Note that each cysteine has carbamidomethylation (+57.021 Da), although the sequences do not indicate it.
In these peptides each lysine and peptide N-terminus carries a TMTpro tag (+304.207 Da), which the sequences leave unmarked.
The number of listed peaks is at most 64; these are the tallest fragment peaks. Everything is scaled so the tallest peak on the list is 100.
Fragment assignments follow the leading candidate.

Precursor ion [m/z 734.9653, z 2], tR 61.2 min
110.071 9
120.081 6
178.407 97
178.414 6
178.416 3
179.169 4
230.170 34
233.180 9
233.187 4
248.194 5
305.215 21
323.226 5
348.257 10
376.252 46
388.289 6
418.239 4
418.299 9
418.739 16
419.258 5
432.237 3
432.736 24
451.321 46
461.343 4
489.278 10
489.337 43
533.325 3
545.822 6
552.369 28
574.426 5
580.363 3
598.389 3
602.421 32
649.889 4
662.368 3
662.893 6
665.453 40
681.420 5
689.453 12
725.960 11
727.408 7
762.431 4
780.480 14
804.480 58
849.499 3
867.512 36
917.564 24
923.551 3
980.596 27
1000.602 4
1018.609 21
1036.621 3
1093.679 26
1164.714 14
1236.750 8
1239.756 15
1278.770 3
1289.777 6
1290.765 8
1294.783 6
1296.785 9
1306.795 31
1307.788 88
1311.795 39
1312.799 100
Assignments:
- y1, 451.321
- y2, 552.369
- y3, 665.453
- y4, 780.480
- y5, 867.512
- y6, 980.596
- y7, 1093.679
- b1, 376.252
- b2, 489.337
- b3, 602.421
- b4, 689.453
- b5, 804.480
- b6, 917.564
- b7, 1018.609
- y5-H2O, 849.499
- b7-H2O, 1000.602
- a1, 348.257
- a2, 461.343
- a3, 574.426
- prec-H2O^2+, 725.960
- tag ion, 305.215
Matches:
1. ALLSDLTK (high)
Theoretical neutral mass: 1467.9158 Da
Explained intensity: 45%
Backbone bonds with an ion: 7 of 7
From protein: Thioredoxin-dependent peroxide reductase, mitochondrial (PRDX3, P30048)
Residues: 159-166
Measured neutral mass: 1467.916 Da

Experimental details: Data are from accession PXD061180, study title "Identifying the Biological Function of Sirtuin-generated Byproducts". Sample: Homo sapiens. Experimental condition: strain: HCT116; material: cell lysate; extract: soluble fraction after 48-58 °C heat gradient; multiplexed treatments: water control, O-acetyl-ADP-ribose, ADP-ribose, nicotinamide, NAD, AMP (1 mM each). Proteins were subjected to digestion with trypsin. Fragment spectra were generated by HCD and measured on Orbitrap Fusion Lumos.